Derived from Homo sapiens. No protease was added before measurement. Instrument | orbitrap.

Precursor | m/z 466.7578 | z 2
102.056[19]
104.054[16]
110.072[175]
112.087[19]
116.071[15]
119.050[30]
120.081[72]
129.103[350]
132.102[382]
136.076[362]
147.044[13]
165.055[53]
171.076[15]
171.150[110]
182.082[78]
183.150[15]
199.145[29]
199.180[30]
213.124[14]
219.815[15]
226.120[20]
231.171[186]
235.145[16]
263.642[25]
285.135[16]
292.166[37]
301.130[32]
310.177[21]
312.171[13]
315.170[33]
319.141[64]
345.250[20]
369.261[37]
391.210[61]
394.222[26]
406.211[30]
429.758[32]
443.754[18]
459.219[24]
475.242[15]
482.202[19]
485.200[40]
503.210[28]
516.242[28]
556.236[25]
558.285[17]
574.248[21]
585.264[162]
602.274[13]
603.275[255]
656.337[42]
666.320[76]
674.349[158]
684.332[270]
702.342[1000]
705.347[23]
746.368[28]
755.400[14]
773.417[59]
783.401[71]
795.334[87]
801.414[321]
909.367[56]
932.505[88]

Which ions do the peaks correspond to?
132.102 y1 +L
231.171 y2 +V
315.170 b3 +KAD
459.219 b5 +GS
516.242 b6 +G
603.275 b7 +S
702.342 b8 +V
801.414 b9 +V
585.264 b7-18
684.332 b8-18
783.401 b9-18
674.349 a8
773.417 a9
932.505 precursor
171.150 int(VV-28)
199.145 int(VV)

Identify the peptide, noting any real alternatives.
KADGSGSVVL
Posterior probability: 99%